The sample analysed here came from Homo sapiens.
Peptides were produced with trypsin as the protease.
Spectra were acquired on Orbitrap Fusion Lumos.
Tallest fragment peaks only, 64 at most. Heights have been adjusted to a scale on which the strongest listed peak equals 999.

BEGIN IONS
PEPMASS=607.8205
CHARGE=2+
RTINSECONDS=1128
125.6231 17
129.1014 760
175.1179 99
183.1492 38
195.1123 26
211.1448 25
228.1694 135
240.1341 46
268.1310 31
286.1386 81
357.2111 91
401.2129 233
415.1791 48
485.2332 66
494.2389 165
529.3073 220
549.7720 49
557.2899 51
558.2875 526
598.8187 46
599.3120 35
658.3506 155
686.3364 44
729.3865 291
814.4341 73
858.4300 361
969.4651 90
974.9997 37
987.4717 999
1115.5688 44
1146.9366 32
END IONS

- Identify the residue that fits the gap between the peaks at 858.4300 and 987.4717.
  Taking the difference yields 129.0417, in agreement with glutamate (E), residue mass 129.0426.

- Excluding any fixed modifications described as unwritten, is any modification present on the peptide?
  No, there is none to report.

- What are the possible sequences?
  #1 VKEEAEKPER, almost certain, 99%

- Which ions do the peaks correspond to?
  y1 = 175.12, b2-NH3 = 211.14, b2 = 228.17, b3 = 357.21, y3 = 401.21, y8-H2O²⁺ = 485.23, y8²⁺ = 494.24, y4 = 529.31, y9-NH3²⁺ = 549.77, b5 = 557.29, y9²⁺ = 558.29, precursor-H2O²⁺ = 598.82, precursor-NH3²⁺ = 599.31, y5 = 658.35, b6 = 686.34, y6 = 729.39, b7 = 814.43, y7 = 858.43, y8-H2O = 969.47, y8 = 987.47, y9 = 1115.57